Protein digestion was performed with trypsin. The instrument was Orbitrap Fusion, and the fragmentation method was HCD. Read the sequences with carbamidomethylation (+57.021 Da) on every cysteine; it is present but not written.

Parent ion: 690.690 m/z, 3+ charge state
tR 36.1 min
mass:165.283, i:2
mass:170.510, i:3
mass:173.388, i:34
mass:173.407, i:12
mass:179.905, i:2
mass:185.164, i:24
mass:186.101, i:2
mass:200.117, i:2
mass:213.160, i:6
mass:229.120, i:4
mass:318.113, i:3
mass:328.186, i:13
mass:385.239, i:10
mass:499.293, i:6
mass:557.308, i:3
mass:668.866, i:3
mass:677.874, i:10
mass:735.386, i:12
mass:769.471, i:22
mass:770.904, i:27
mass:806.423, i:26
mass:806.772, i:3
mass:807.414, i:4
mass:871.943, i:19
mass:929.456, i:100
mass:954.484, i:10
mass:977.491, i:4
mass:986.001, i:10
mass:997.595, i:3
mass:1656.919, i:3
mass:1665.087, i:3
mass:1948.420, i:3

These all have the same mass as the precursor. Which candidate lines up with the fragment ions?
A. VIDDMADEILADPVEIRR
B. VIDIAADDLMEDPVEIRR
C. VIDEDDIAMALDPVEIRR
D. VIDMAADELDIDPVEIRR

Which one? D, VIDMAADELDIDPVEIRR. Matched b and y ions stand at 7 for A, 7 for B, 10 for C and 12 for D.

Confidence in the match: high
Interpreted peaks:
- a2, 185.164
- b2, 213.160
- internal-ID, 229.120
- internal-DMA, 318.113
- b3, 328.186
- y6++, 385.239
- y8++, 499.293
- y11-H2O++, 668.866
- y11++, 677.874
- y12++, 735.386
- y6, 769.471
- y13++, 770.904
- y14++, 806.423
- y15++, 871.943
- y16++, 929.456
- y17-NH3++, 977.491
- y17++, 986.001